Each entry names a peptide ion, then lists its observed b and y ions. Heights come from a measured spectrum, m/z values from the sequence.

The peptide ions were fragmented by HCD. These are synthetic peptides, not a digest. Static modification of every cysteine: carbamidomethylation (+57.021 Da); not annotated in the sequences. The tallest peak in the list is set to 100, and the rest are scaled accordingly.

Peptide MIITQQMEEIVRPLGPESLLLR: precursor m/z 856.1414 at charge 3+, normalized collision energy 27
(175.119) 5 "y1"
(245.132) 69 "b2"
(358.216) 16 "b3"
(459.264) 9 "b4"
(587.322) 4 "b5"
(625.883) 14 "y11^2+"
(675.417) 10 "y12^2+"
(715.381) 5 "b6"
(731.959) 11 "y13^2+"
(736.884) 3 "b12^2+"
(796.480) 15 "y14^2+"
(861.001) 25 "y15^2+"
(884.520) 4 "y8"
(926.522) 41 "y16^2+"
(990.551) 55 "y17^2+"
(1054.580) 36 "y18^2+"
(1094.657) 9 "y10"
(1105.104) 100 "y19^2+"
(1161.646) 78 "y20^2+"

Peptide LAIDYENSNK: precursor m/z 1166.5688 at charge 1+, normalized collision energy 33
(147.113) 6 "y1"
(185.128) 35 "b2"
(261.156) 27 "y2"
(298.213) 9 "b3"
(348.188) 39 "y3"
(413.239) 54 "b4"
(462.231) 100 "y4"
(576.303) 13 "b5"
(591.273) 53 "y5"
(705.345) 14 "b6"
(754.337) 78 "y6"
(819.388) 8 "b7"
(869.364) 45 "y7"
(906.420) 9 "b8"
(982.448) 22 "y8"
(1020.463) 3 "b9"
(1053.485) 10 "y9"

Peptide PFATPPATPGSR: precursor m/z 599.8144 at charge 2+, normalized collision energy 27
(175.119) 1 "y1"
(245.128) 22 "b2"
(316.166) 25 "b3"
(343.185) 2 "y7^2+"
(391.711) 29 "y8^2+"
(416.225) 4 "y4"
(417.213) 29 "b4"
(442.235) 2 "y9^2+"
(514.266) 2 "b5"
(517.273) 1 "y5"
(551.288) 1 "y11^2+"
(588.310) 1 "y6"
(682.356) 1 "b7"
(685.363) 13 "y7"
(782.416) 100 "y8"
(783.404) 17 "b8"
(883.463) 16 "y9"
(954.500) 23 "y10"
(1101.569) 5 "y11"

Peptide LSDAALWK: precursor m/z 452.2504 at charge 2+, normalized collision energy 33
(147.113) 35 "y1"
(201.123) 55 "b2"
(316.150) 4 "b3"
(333.192) 60 "y2"
(387.187) 4 "b4"
(446.276) 19 "y3"
(458.225) 18 "b5"
(517.313) 12 "y4"
(588.350) 28 "y5"
(703.377) 48 "y6"
(790.409) 100 "y7"

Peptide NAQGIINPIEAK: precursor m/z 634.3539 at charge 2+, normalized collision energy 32
(147.113) 10 "y1"
(186.087) 49 "b2"
(218.150) 22 "y2"
(314.146) 46 "b3"
(347.193) 21 "y3"
(371.167) 30 "b4"
(392.732) 1 "y7^2+"
(449.274) 1 "y8^2+"
(460.277) 3 "y4"
(484.251) 8 "b5"
(541.814) 3 "y10^2+"
(557.329) 98 "y5"
(597.336) 2 "b6"
(671.372) 67 "y6"
(711.378) 2 "b7"
(784.456) 83 "y7"
(897.540) 20 "y8"
(954.562) 100 "y9"
(1082.620) 17 "y10"
(1153.658) 1 "y11"

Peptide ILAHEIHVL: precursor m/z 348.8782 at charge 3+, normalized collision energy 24
(132.102) 7 "y1"
(218.139) 1 "b4^2+"
(227.175) 4 "b2"
(231.170) 12 "y2"
(298.213) 1 "b3"
(368.229) 4 "y3"
(374.211) 50 "y6^2+"
(407.732) 12 "b7^2+"
(409.730) 57 "y7^2+"
(435.271) 1 "b4"
(457.266) 5 "b8^2+"
(466.272) 100 "y8^2+"
(481.313) 4 "y4"
(564.314) 7 "b5"
(610.356) 10 "y5"
(677.398) 4 "b6"
(747.415) 8 "y6"
(814.457) 2 "b7"
(818.452) 3 "y7"

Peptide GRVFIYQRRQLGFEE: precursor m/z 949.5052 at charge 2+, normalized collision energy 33
(214.130) 11 "b2"
(313.198) 3 "b3"
(588.841) 11 "b9^2+"
(652.870) 5 "b10^2+"
(736.414) 4 "b6"
(737.923) 4 "b12^2+"
(811.457) 15 "b13^2+"
(842.944) 5 "y13^2+"
(864.473) 16 "b7"
(875.979) 100 "b14^2+"
(878.437) 11 "y7"
(1020.574) 6 "b8"

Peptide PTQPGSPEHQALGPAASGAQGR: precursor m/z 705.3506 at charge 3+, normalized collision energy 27
(175.119) 1 "y1"
(199.108) 8 "b2"
(232.140) 1 "y2"
(327.166) 19 "b3"
(407.712) 14 "y9^2+"
(424.219) 1 "b4"
(436.223) 5 "y10^2+"
(466.217) 2 "b9^2+"
(481.241) 2 "b5"
(488.258) 6 "y5"
(492.765) 2 "y11^2+"
(530.246) 9 "b10^2+"
(565.765) 14 "b11^2+"
(568.273) 2 "b6"
(575.290) 11 "y6"
(592.313) 2 "y13^2+"
(622.307) 8 "b12^2+"
(646.327) 9 "y7"
(650.818) 7 "b13^2+"
(660.842) 4 "y14^2+"
(717.364) 4 "y8"
(734.863) 2 "b15^2+"
(770.381) 2 "b16^2+"
(773.890) 9 "y16^2+"
(814.417) 24 "y9"
(817.406) 2 "y17^2+"
(845.916) 3 "y18^2+"
(871.438) 41 "y10"
(894.443) 100 "y19^2+"
(931.427) 3 "b9"
(958.472) 3 "y20^2+"
(984.522) 12 "y11"
(1008.996) 5 "y21^2+"
(1055.559) 8 "y12"
(1183.618) 4 "y13"
(1243.607) 1 "b12"
(1300.628) 3 "b13"